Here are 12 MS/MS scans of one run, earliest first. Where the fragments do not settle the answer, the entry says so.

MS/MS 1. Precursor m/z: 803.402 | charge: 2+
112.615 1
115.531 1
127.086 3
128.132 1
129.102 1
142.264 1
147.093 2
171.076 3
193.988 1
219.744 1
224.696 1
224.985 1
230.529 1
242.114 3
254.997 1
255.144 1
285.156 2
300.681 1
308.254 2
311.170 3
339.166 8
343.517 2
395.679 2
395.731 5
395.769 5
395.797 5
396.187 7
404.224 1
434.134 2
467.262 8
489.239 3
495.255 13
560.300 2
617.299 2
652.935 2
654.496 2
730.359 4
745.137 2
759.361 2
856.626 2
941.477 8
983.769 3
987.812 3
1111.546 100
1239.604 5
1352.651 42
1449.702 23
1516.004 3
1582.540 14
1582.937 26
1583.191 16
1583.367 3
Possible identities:
- VGPP[+15.9949]GAP[+15.9949]GPAGVQGSP[+15.9949]GR, possible, 40%
Explained peaks:
112.615 1 n/a
115.531 1 n/a
127.086 3 n/a
128.132 1 n/a
129.102 1 a2
142.264 1 n/a
147.093 2 n/a
171.076 3 internal P[+15.9949]G
193.988 1 n/a
219.744 1 n/a
224.696 1 n/a
224.985 1 n/a
230.529 1 n/a
242.114 3 internal P[+15.9949]GA
254.997 1 n/a
255.144 1 n/a
285.156 2 internal GVQ
300.681 1 n/a
308.254 2 n/a
311.170 3 n/a
339.166 8 internal PP[+15.9949]GA
343.517 2 n/a
395.679 2 n/a
395.731 5 n/a
395.769 5 n/a
395.797 5 n/a
396.187 7 internal P[+15.9949]GPAG
404.224 1 n/a
434.134 2 n/a
467.262 8 a6
489.239 3 y5
495.255 13 b6
560.300 2 n/a
617.299 2 y6
652.935 2 n/a
654.496 2 n/a
730.359 4 n/a
745.137 2 n/a
759.361 2 n/a
856.626 2 n/a
941.477 8 y10
983.769 3 n/a
987.812 3 n/a
1111.546 100 y12
1239.604 5 y14
1352.651 42 y15
1449.702 23 y16
1516.004 3 n/a
1582.540 14 n/a
1582.937 26 n/a
1583.191 16 n/a
1583.367 3 n/a

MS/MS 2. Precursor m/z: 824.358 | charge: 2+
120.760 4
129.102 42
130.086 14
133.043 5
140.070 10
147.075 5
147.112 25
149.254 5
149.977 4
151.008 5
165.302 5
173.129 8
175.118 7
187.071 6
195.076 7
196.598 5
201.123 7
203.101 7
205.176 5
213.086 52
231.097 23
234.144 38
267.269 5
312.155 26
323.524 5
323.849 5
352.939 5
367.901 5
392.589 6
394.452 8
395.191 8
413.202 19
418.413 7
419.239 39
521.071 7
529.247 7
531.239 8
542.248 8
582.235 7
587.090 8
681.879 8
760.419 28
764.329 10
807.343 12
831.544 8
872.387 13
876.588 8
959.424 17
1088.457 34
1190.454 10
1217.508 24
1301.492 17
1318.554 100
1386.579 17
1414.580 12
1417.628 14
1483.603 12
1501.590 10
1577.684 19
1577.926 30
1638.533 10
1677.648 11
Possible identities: no confident match

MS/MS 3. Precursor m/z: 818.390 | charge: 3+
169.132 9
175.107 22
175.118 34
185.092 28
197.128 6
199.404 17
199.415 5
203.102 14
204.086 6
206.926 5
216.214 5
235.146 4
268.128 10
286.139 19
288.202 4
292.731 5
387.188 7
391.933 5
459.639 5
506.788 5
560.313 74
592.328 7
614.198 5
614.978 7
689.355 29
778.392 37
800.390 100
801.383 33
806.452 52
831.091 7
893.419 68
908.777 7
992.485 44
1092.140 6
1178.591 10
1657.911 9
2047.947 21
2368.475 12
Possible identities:
- TTTTPVTEGSGDQSVVN[+0.9840]GETDKTK, probable, 90%
Modified residues: deamidation on N17 | Elemental formula: C99H165N27O45 | Theoretical neutral mass: 2452.1453 Da | Taxon: Schistosoma mansoni | Residues the ladder does not order: T3-Q13, S14-V15, G18-E19, T20-K24
Explained peaks:
169.132 9 n/a
175.107 22 a2
175.118 34 n/a
185.092 28 b2-H2O
197.128 6 n/a
199.404 17 n/a
199.415 5 n/a
203.102 14 b2
204.086 6 n/a
206.926 5 n/a
216.214 5 n/a
235.146 4 n/a
268.128 10 n/a
286.139 19 b3-H2O
288.202 4 n/a
292.731 5 n/a
387.188 7 b4-H2O
391.933 5 n/a
459.639 5 n/a
506.788 5 n/a
560.313 74 n/a
592.328 7 y5
614.198 5 n/a
614.978 7 n/a
689.355 29 n/a
778.392 37 y7
800.390 100 n/a
801.383 33 n/a
806.452 52 n/a
831.091 7 n/a
893.419 68 y8
908.777 7 n/a
992.485 44 y9
1092.140 6 n/a
1178.591 10 y11
1657.911 9 n/a
2047.947 21 n/a
2368.475 12 n/a

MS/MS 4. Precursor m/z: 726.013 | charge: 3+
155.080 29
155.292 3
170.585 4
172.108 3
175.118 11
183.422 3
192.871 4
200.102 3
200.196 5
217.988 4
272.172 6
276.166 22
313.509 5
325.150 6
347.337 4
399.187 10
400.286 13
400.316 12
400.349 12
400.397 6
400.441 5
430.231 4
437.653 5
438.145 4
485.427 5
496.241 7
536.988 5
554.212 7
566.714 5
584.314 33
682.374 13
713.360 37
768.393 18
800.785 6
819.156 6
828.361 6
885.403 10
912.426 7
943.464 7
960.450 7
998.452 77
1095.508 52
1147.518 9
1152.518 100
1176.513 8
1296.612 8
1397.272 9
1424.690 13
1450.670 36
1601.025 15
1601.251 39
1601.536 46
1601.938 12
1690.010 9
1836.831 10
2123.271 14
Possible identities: not identified

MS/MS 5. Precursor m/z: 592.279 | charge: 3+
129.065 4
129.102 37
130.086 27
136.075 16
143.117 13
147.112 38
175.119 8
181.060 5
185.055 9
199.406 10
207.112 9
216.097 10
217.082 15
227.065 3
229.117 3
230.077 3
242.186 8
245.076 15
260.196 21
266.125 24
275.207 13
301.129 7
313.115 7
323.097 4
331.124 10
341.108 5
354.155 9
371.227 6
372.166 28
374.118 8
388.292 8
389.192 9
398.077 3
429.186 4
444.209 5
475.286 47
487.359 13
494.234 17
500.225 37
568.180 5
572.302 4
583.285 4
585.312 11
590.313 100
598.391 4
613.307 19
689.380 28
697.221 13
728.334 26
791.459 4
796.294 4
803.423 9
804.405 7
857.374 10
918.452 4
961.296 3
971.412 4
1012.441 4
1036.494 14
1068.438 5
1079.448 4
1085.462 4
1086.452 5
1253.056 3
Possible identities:
- AYHQLDENN[+0.9840]VDSQLK, probable, 85%
- AYHQLDEN[+0.9840]NVDSQLK, unlikely, 10%
Too few site-determining ions to place the modification firmly.
Modified residues: deamidation on N9 | Elemental formula: C75H115N21O29 | Theoretical neutral mass: 1773.8170 Da | Residues the ladder does not order: A1-H3, S12-Q13
Explained peaks (first sequence):
129.065 4 n/a
129.102 37 y1-H2O
130.086 27 y1-NH3
136.075 16 immonium Y
143.117 13 n/a
147.112 38 y1
175.119 8 n/a
181.060 5 n/a
185.055 9 n/a
199.406 10 n/a
207.112 9 a2
216.097 10 internal SQ
217.082 15 internal DE-CO
227.065 3 internal DE-H2O
229.117 3 internal LD
230.077 3 internal NN[+0.9840]
242.186 8 y2-H2O
245.076 15 internal DE
260.196 21 y2
266.125 24 internal HQ
275.207 13 n/a
301.129 7 internal YH
313.115 7 internal DSQ-H2O
323.097 4 n/a
331.124 10 internal DSQ
341.108 5 n/a
354.155 9 b3-H2O
371.227 6 y3-NH3
372.166 28 b3
374.118 8 n/a
388.292 8 n/a
389.192 9 n/a
398.077 3 n/a
429.186 4 internal YHQ
444.209 5 internal DSQL
475.286 47 y4
487.359 13 n/a
494.234 17 internal HQLD
500.225 37 b4
568.180 5 n/a
572.302 4 y5-H2O
583.285 4 n/a
585.312 11 a5
590.313 100 y5
598.391 4 n/a
613.307 19 b5
689.380 28 y6
697.221 13 n/a
728.334 26 b6
791.459 4 n/a
796.294 4 n/a
803.423 9 n/a
804.405 7 y7
857.374 10 b7
918.452 4 y8
961.296 3 n/a
971.412 4 b8
1012.441 4 n/a
1036.494 14 n/a
1068.438 5 b9-H2O
1079.448 4 n/a
1085.462 4 n/a
1086.452 5 b9
1253.056 3 n/a

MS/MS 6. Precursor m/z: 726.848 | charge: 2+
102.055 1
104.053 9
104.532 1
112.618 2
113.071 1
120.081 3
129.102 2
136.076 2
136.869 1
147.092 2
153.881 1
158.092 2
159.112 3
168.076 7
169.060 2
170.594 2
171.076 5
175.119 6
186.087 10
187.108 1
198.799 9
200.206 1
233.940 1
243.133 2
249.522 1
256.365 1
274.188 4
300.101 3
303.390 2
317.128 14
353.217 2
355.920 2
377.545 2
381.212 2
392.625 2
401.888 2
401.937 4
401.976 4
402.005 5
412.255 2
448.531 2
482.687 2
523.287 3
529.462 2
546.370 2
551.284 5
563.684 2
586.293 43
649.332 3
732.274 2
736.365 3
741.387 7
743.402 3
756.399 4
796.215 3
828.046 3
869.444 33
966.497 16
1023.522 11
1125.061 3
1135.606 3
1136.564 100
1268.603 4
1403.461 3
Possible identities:
- QGMP[+15.9949]GPP[+15.9949]GLP[+15.9949]GPSGR, likely, 70%
Explained peaks:
102.055 1 n/a
104.053 9 immonium M
104.532 1 n/a
112.618 2 n/a
113.071 1 n/a
120.081 3 n/a
129.102 2 n/a
136.076 2 n/a
136.869 1 n/a
147.092 2 n/a
153.881 1 n/a
158.092 2 a2
159.112 3 n/a
168.076 7 b2-H2O
169.060 2 b2-NH3
170.594 2 n/a
171.076 5 internal P[+15.9949]G
175.119 6 y1
186.087 10 b2
187.108 1 n/a
198.799 9 n/a
200.206 1 n/a
233.940 1 n/a
243.133 2 n/a
249.522 1 n/a
256.365 1 n/a
274.188 4 n/a
300.101 3 b3-NH3
303.390 2 n/a
317.128 14 b3
353.217 2 n/a
355.920 2 n/a
377.545 2 n/a
381.212 2 internal PP[+15.9949]GL
392.625 2 n/a
401.888 2 n/a
401.937 4 n/a
401.976 4 n/a
402.005 5 n/a
412.255 2 n/a
448.531 2 n/a
482.687 2 n/a
523.287 3 n/a
529.462 2 n/a
546.370 2 n/a
551.284 5 internal P[+15.9949]GPP[+15.9949]GL
563.684 2 n/a
586.293 43 y6
649.332 3 n/a
732.274 2 n/a
736.365 3 n/a
741.387 7 n/a
743.402 3 n/a
756.399 4 y8
796.215 3 n/a
828.046 3 n/a
869.444 33 y9
966.497 16 y10
1023.522 11 y11
1125.061 3 n/a
1135.606 3 n/a
1136.564 100 y12
1268.603 4 n/a
1403.461 3 n/a

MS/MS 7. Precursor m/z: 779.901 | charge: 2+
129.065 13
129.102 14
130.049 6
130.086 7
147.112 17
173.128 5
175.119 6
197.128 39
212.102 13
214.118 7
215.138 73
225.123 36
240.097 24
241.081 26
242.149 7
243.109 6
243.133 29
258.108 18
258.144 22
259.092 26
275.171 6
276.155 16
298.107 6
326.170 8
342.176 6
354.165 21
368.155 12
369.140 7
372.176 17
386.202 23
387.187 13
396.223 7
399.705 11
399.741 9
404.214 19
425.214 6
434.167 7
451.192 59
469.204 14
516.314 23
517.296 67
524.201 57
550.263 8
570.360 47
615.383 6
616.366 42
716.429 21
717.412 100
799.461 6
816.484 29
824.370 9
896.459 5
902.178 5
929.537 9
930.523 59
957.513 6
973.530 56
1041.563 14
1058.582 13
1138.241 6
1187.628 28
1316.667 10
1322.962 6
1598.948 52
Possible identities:
- ELEEQNVTVLQQ[+0.9840]K, probable, 90%
- ELEEQNVTVLQ[+0.9840]QK, unlikely, 10%
Too few site-determining ions to place the modification firmly.
Modified residues: deamidation on Q12 | Elemental formula: C66H111N17O26 | Theoretical neutral mass: 1557.7886 Da | Residues the ladder does not order: E1-L2
Explained peaks (first sequence):
129.065 13 n/a
129.102 14 y1-H2O
130.049 6 n/a
130.086 7 y1-NH3
147.112 17 y1
173.128 5 n/a
175.119 6 n/a
197.128 39 n/a
212.102 13 n/a
214.118 7 internal NV
215.138 73 a2
225.123 36 b2-H2O
240.097 24 internal EQ-H2O
241.081 26 internal EE-H2O
242.149 7 internal LQ
243.109 6 internal QN
243.133 29 b2
258.108 18 internal EQ
258.144 22 y2-H2O
259.092 26 internal EE
275.171 6 n/a
276.155 16 y2
298.107 6 n/a
326.170 8 n/a
342.176 6 internal QNV
354.165 21 b3-H2O
368.155 12 n/a
369.140 7 n/a
372.176 17 b3
386.202 23 y3-H2O
387.187 13 y3-NH3
396.223 7 n/a
399.705 11 n/a
399.741 9 y7-H2O^2
404.214 19 y3
425.214 6 n/a
434.167 7 n/a
451.192 59 n/a
469.204 14 n/a
516.314 23 n/a
517.296 67 y4
524.201 57 n/a
550.263 8 n/a
570.360 47 n/a
615.383 6 n/a
616.366 42 y5
716.429 21 n/a
717.412 100 y6
799.461 6 y7-NH3
816.484 29 y7
824.370 9 b7-H2O
896.459 5 n/a
902.178 5 n/a
929.537 9 n/a
930.523 59 y8
957.513 6 n/a
973.530 56 n/a
1041.563 14 y9-NH3
1058.582 13 y9
1138.241 6 n/a
1187.628 28 y10
1316.667 10 y11
1322.962 6 n/a
1598.948 52 n/a

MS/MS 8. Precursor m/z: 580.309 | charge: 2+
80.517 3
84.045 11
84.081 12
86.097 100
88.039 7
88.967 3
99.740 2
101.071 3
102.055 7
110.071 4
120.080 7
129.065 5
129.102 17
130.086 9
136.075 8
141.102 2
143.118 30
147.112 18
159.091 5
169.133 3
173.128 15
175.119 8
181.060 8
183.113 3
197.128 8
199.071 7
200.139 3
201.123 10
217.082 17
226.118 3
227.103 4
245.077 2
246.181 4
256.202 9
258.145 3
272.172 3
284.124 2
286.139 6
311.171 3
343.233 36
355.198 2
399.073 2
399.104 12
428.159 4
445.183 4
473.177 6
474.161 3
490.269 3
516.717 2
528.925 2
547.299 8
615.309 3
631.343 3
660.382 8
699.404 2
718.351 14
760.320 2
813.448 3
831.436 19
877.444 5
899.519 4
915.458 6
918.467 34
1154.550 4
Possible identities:
- AGISLNNN[-17.0265]FVK, possible, 50%
- AGISLNN[-17.0265]NFVK, unlikely, 20%
Too few site-determining ions to place the modification firmly.
Explained peaks (first sequence):
80.517 3 n/a
84.045 11 n/a
84.081 12 immonium K-NH3
86.097 100 immonium L/I
88.039 7 n/a
88.967 3 n/a
99.740 2 n/a
101.071 3 a2
102.055 7 n/a
110.071 4 n/a
120.080 7 immonium F
129.065 5 b2
129.102 17 y1-H2O
130.086 9 y1-NH3
136.075 8 n/a
141.102 2 n/a
143.118 30 n/a
147.112 18 y1
159.091 5 n/a
169.133 3 n/a
173.128 15 n/a
175.119 8 n/a
181.060 8 n/a
183.113 3 n/a
197.128 8 n/a
199.071 7 n/a
200.139 3 n/a
201.123 10 n/a
217.082 17 n/a
226.118 3 n/a
227.103 4 n/a
245.077 2 n/a
246.181 4 y2
256.202 9 n/a
258.145 3 internal GIS
272.172 3 n/a
284.124 2 n/a
286.139 6 n/a
311.171 3 b4-H2O
343.233 36 n/a
355.198 2 n/a
399.073 2 n/a
399.104 12 n/a
428.159 4 n/a
445.183 4 n/a
473.177 6 internal NNN[-17.0265]F
474.161 3 n/a
490.269 3 y4
516.717 2 n/a
528.925 2 n/a
547.299 8 n/a
615.309 3 n/a
631.343 3 n/a
660.382 8 n/a
699.404 2 n/a
718.351 14 y6
760.320 2 n/a
813.448 3 n/a
831.436 19 y7
877.444 5 n/a
899.519 4 n/a
915.458 6 n/a
918.467 34 y8
1154.550 4 n/a

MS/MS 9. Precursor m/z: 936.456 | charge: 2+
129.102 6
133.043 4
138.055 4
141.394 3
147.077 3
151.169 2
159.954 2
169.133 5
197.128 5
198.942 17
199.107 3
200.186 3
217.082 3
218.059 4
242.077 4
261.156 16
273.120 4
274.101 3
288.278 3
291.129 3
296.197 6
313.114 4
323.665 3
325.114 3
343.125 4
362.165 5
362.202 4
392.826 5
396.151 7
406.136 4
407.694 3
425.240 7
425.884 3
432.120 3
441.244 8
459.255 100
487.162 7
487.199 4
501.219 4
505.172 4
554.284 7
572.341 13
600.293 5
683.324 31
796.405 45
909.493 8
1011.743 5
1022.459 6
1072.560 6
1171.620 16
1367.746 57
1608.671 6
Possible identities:
- TN[+0.9840]GC[+57.0215]APVVEEEIIPTNK, confident, 98%
Modified residues: deamidation on N2 and carbamidomethylation on C4 | Elemental formula: C79H130N20O30S | Theoretical neutral mass: 1870.8982 Da | Taxon: Schistosoma mansoni | Residues the ladder does not order: T1-N2, C4-A5, P6-V7, E9-I12, N16-K17
Explained peaks:
129.102 6 y1-H2O
133.043 4 immonium C(cam)
138.055 4 n/a
141.394 3 n/a
147.077 3 n/a
151.169 2 n/a
159.954 2 n/a
169.133 5 internal PV-CO
197.128 5 internal PV
198.942 17 n/a
199.107 3 internal PT
200.186 3 n/a
217.082 3 b2
218.059 4 internal GC[+57.0215]
242.077 4 n/a
261.156 16 y2
273.120 4 n/a
274.101 3 b3
288.278 3 n/a
291.129 3 n/a
296.197 6 internal PVV
313.114 4 n/a
323.665 3 n/a
325.114 3 n/a
343.125 4 n/a
362.165 5 n/a
362.202 4 y3
392.826 5 n/a
396.151 7 n/a
406.136 4 n/a
407.694 3 n/a
425.240 7 internal PVVE
425.884 3 n/a
432.120 3 n/a
441.244 8 y4-H2O
459.255 100 y4
487.162 7 b5-H2O
487.199 4 n/a
501.219 4 internal EEEI
505.172 4 b5
554.284 7 internal PVVEE
572.341 13 y5
600.293 5 n/a
683.324 31 internal PVVEEE
796.405 45 n/a
909.493 8 n/a
1011.743 5 n/a
1022.459 6 n/a
1072.560 6 y9
1171.620 16 y10
1367.746 57 y12
1608.671 6 n/a

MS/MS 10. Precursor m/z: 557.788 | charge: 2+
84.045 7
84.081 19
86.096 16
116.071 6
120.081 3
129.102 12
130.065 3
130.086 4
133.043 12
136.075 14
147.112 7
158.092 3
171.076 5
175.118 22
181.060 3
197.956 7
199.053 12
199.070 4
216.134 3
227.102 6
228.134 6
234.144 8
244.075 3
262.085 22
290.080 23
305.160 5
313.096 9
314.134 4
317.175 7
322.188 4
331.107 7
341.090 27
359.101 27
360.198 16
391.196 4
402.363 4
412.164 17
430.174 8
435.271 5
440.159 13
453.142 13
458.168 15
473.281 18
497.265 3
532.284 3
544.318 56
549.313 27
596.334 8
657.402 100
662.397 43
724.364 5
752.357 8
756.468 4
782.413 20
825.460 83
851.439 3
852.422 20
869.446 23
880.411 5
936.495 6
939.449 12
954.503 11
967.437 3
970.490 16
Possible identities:
- C[+57.0215]N[-17.0265]TVLAIANR, likely, 65%
- C[+57.0215]TN[-17.0265]VLAIANR, unlikely, 5%
The order of two neighbouring residues is in doubt.
Explained peaks (first sequence):
84.045 7 n/a
84.081 19 n/a
86.096 16 immonium L/I
116.071 6 n/a
120.081 3 n/a
129.102 12 n/a
130.065 3 n/a
130.086 4 n/a
133.043 12 a1
136.075 14 n/a
147.112 7 n/a
158.092 3 y1-NH3
171.076 5 n/a
175.118 22 y1
181.060 3 n/a
197.956 7 n/a
199.053 12 n/a
199.070 4 n/a
216.134 3 n/a
227.102 6 n/a
228.134 6 n/a
234.144 8 n/a
244.075 3 n/a
262.085 22 n/a
290.080 23 n/a
305.160 5 n/a
313.096 9 n/a
314.134 4 n/a
317.175 7 n/a
322.188 4 n/a
331.107 7 a3
341.090 27 b3-H2O
359.101 27 b3
360.198 16 y3
391.196 4 n/a
402.363 4 n/a
412.164 17 n/a
430.174 8 a4
435.271 5 n/a
440.159 13 b4-H2O
453.142 13 n/a
458.168 15 b4
473.281 18 y4
497.265 3 n/a
532.284 3 n/a
544.318 56 y5
549.313 27 n/a
596.334 8 n/a
657.402 100 y6
662.397 43 n/a
724.364 5 n/a
752.357 8 n/a
756.468 4 y7
782.413 20 n/a
825.460 83 n/a
851.439 3 n/a
852.422 20 n/a
869.446 23 n/a
880.411 5 n/a
936.495 6 n/a
939.449 12 n/a
954.503 11 n/a
967.437 3 n/a
970.490 16 n/a

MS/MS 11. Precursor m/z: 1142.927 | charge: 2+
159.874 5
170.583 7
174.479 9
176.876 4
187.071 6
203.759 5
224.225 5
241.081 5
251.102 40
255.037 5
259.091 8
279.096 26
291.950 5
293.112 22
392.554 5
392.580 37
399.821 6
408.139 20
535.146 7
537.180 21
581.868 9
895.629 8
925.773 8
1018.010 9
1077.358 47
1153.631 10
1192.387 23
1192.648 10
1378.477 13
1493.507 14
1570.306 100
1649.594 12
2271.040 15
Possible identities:
- DYEEVGVDSVDGEGEGEGEEY and a sodium ion in place of a proton (+21.982 Da), position not fixed by the fragments, possible, 40%
Explained peaks:
159.874 5 n/a
170.583 7 n/a
174.479 9 n/a
176.876 4 n/a
187.071 6 internal GE
203.759 5 n/a
224.225 5 n/a
241.081 5 internal EE-H2O
251.102 40 a2
255.037 5 n/a
259.091 8 internal EE
279.096 26 b2
291.950 5 n/a
293.112 22 y2-H2O
392.554 5 n/a
392.580 37 n/a
399.821 6 n/a
408.139 20 b3
535.146 7 n/a
537.180 21 b4
581.868 9 n/a
895.629 8 n/a
925.773 8 n/a
1018.010 9 n/a
1077.358 47 y10
1153.631 10 n/a
1192.387 23 y11
1192.648 10 n/a
1378.477 13 y13
1493.507 14 y14
1570.306 100 n/a
1649.594 12 y16
2271.040 15 n/a

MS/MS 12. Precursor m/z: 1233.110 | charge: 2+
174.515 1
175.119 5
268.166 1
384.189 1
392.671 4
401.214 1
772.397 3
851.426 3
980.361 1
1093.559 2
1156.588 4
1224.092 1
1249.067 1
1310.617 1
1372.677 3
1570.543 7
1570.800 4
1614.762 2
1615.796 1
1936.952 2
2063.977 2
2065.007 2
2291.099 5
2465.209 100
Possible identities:
- VSVFAPVELESEALAETAAQPER with a sodium ion in place of a proton (+21.982 Da) (unlocalised), possible, 40%
Explained peaks:
174.515 1 n/a
175.119 5 y1
268.166 1 b3-H2O
384.189 1 y3-NH3
392.671 4 n/a
401.214 1 y3
772.397 3 y7
851.426 3 b8
980.361 1 n/a
1093.559 2 b10
1156.588 4 y11
1224.092 1 n/a
1249.067 1 n/a
1310.617 1 n/a
1372.677 3 y13
1570.543 7 n/a
1570.800 4 n/a
1614.762 2 n/a
1615.796 1 n/a
1936.952 2 b19
2063.977 2 n/a
2065.007 2 b20
2291.099 5 b22
2465.209 100 prec

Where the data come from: Material from Schistosoma mansoni was analysed. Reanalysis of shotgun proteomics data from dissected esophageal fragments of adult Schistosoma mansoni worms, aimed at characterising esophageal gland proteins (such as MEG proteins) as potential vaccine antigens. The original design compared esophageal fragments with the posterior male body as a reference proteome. Recorded for this sample: material: esophageal fragment of adult worm; time: adult, 45 days after mouse infection. The protease here was trypsin. Instrument of acquisition: Q Exactive HF.